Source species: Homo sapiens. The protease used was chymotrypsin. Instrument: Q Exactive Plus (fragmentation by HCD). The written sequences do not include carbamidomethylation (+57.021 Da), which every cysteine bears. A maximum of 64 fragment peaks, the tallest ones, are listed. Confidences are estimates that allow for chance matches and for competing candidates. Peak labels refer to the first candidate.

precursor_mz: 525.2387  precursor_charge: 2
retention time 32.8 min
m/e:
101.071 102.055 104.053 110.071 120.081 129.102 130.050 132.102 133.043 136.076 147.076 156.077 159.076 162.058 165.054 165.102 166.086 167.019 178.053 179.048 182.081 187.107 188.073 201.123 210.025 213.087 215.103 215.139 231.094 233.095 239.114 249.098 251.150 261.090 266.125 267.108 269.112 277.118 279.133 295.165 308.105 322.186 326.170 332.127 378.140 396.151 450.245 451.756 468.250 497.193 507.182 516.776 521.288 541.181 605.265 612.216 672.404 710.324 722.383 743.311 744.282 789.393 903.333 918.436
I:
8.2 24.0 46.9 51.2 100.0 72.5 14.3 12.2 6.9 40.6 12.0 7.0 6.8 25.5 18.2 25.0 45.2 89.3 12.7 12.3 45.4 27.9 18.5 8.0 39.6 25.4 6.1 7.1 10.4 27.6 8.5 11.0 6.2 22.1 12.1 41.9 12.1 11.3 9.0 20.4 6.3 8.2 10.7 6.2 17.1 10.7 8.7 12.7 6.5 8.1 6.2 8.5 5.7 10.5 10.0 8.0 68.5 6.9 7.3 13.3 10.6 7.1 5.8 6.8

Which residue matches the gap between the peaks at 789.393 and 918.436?
Gap of 129.043 observed, consistent with residue mass 129.043 for glutamate (E).

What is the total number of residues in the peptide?
Residue count: 9.

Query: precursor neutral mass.
Evaluating 2 × (m/z − 1.00728) gives 1048.463 Da.

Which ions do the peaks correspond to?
[(182.081, "y1 +Y"), (269.112, "y2 +S"), (605.265, "y5 +HQA"), (789.393, "y7 +AI"), (918.436, "y8 +E"), (261.090, "b2 +ME"), (332.127, "b3 +A"), (710.324, "b6 +IHQ"), (233.095, "a2"), (322.186, "int(AIH)"), (450.245, "int(AIHQ)"), (101.071, "imm(Q)"), (102.055, "imm(E)"), (104.053, "imm(M)"), (110.071, "imm(H)"), (136.076, "imm(Y)")]

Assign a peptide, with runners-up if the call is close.
1. MEAIHQASY | very strong, 99%

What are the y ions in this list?
y1, y2, y5, y7 and y8.